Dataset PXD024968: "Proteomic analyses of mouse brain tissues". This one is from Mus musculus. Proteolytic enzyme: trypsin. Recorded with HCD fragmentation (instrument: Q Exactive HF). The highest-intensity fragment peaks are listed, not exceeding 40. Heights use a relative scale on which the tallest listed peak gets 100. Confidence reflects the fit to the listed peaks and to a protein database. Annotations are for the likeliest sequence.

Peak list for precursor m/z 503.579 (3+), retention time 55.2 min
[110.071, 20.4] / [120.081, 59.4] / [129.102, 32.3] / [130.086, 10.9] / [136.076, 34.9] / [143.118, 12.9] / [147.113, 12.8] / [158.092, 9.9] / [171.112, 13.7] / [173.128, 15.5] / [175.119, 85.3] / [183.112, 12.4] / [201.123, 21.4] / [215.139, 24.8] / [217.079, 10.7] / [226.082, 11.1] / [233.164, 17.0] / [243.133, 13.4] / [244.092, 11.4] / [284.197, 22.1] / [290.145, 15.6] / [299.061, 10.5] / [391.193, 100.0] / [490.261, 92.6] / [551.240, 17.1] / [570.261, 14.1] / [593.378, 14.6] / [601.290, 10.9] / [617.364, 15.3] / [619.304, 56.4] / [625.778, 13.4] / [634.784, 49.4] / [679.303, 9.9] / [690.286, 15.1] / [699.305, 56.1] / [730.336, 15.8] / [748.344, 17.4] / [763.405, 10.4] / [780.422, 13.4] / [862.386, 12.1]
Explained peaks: 120.08 immonium F, 143.12 a2, 158.09 y1-NH3, 171.11 b2, 173.13 internal VT-CO, 175.12 y1, 183.11 internal VT-H2O, 201.12 internal VT, 217.08 internal SE, 226.08 internal EN-H2O, 244.09 internal EN, 284.20 b3, 290.15 y2, 391.19 y3, 490.26 y4, 601.29 y5-H2O, 619.30 y5, 730.34 y6-H2O, 748.34 y6, 862.39 y7
Leading candidate: IGIFSENEEVTDR
Match probability: 99%
PTMs: none
Calculated monoisotopic mass: 1507.7155 Da
Bonds covered: 9 of 12
Protein: Sarcoplasmic/endoplasmic reticulum calcium ATPase 1 (Atp2a1, Q8R429)
Position in protein: 639-651
Neutral mass: 1507.715 Da
Order not fixed by the main ion series: I1-G2, F4-E6